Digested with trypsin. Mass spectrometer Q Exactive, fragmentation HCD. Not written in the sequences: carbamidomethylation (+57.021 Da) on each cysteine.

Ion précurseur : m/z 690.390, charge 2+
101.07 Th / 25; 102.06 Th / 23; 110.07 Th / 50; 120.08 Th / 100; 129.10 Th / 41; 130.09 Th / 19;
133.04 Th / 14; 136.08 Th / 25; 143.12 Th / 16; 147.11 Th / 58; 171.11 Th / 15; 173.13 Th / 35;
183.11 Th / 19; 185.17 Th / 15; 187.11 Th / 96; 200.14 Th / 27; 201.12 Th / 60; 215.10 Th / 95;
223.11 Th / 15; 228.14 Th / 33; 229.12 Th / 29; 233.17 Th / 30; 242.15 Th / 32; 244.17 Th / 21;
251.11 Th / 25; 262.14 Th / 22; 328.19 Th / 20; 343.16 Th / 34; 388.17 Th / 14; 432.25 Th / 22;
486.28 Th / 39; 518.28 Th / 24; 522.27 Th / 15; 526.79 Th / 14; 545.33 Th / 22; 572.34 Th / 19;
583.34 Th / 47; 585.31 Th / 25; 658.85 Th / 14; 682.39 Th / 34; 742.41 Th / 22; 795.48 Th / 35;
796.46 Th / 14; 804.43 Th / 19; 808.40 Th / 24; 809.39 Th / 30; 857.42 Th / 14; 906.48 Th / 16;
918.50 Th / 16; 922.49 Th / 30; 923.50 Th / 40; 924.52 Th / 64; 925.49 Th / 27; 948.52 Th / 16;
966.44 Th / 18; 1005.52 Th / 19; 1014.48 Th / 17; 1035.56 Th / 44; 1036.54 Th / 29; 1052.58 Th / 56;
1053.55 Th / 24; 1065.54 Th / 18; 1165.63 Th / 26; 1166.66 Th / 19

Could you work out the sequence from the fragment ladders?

The 2+ precursor ion, m/z 690.390, has neutral mass 1378.765 Da.

We read the y series from the C-terminus, starting from water plus a proton (19.018):
y1 147.11: +128.09 = K
y2 262.14: +115.03 = D
y4 432.25: +170.11 = a gap consistent with A + V, or G + L/I
y5 545.33: +113.08 = L/I
y6 682.39: +137.06 = H
y7 795.48: +113.09 = L/I
y8 924.52: +129.04 = E
y9 1052.58: +128.06 = Q
From the last y ion to the whole peptide (MH+): 327.19 = a gap that this step does not resolve

b ions, from the N-terminus, starting at a proton (1.007):
b2 215.10: +214.09 = a gap consistent with D + V
b3 328.19: +113.09 = L/I
b ion 948.52: +620.33 = a gap that this step does not resolve
b ion 1005.52: +57.00 = G
Step from the last b ion to MH+ less water: 356.24 = a gap that this step does not resolve

b 1005.52 plus y 262.14 differs from the neutral mass plus two protons by 113.12 = L/I

That gives {214.09}LQELHLGLDK; these steps do not settle the rest. Leu and Ile weigh the same, so both are written L.

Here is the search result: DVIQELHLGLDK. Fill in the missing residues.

214.09 = DV (calculated 214.095)
Whole peptide: calculated 1378.746 Da, measured 1378.765.

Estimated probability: 99%
Interpreted peaks:
| m/z | ion |
|---|---|
| 101.07 | immonium Q |
| 102.06 | immonium E |
| 110.07 | immonium H |
| 129.10 | y1-H2O |
| 130.09 | y1-NH3 |
| 147.11 | y1 |
| 187.11 | a2 |
| 215.10 | b2 |
| 262.14 | y2 |
| 328.19 | b3 |
| 432.25 | y4 |
| 518.28 | y9-NH3(2+) |
| 526.79 | y9(2+) |
| 545.33 | y5 |
| 583.34 | y10(2+) |
| 682.39 | y6 |
| 795.48 | y7 |
| 924.52 | y8 |
| 948.52 | b8 |
| 1005.52 | b9 |
| 1035.56 | y9-NH3 |
| 1052.58 | y9 |